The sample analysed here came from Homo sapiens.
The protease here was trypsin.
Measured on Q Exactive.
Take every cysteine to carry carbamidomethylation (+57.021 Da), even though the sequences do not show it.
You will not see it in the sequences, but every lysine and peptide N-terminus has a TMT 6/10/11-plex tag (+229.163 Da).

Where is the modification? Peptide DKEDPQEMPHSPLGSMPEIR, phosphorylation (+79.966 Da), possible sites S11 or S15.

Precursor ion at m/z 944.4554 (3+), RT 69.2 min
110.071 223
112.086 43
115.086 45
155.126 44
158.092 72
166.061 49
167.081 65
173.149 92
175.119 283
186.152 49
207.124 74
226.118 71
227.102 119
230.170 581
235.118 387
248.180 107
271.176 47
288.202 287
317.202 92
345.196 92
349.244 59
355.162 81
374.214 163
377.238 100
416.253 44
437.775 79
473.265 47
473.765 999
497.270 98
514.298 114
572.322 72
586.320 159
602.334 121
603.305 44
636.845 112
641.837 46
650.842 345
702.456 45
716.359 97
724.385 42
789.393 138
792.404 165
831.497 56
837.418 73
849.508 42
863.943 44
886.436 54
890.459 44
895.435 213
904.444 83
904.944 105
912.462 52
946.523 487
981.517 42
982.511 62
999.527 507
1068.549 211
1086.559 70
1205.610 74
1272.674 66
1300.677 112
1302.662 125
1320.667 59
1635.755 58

It sits on S11: DKEDPQEMPHS(ph)PLGSMPEIR. When tested against y7 at 789.393 and y9 at 999.527, the placement at S11 holds and the placement at S15 does not.

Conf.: near certain, 99%
Explained peaks: y1 at 175.119 | y2 at 288.202 | y4 at 514.298 | y7 at 789.393 | y9 at 999.527 | b1 at 345.196 | b2 at 702.456 | b3 at 831.497 | b3++ at 416.253 | b4 at 946.523 | b4++ at 473.765 | b6++ at 586.320 | b7 at 1300.677 | b7++ at 650.842 | b8++ at 716.359 | y1-NH3 at 158.092 | y2-NH3 at 271.176 | y4-NH3 at 497.270 | y9-H2O at 981.517 | y9-NH3 at 982.511 | y10-H3PO4 at 1068.549 | y11-H3PO4 at 1205.610 | y11-H3PO4++ at 603.305 | y12-H3PO4 at 1302.662 | b7-H2O++ at 641.837 | a1 at 317.202 | a7 at 1272.674 | int. PH-CO at 207.124 | int. PQ at 226.118 | int. PE at 227.102 | int. PH at 235.118 | int. PQE at 355.162 | int. KED at 602.334 | Imm-H at 110.071 | Imm-R-NH3 at 112.086 | whole tag at 230.170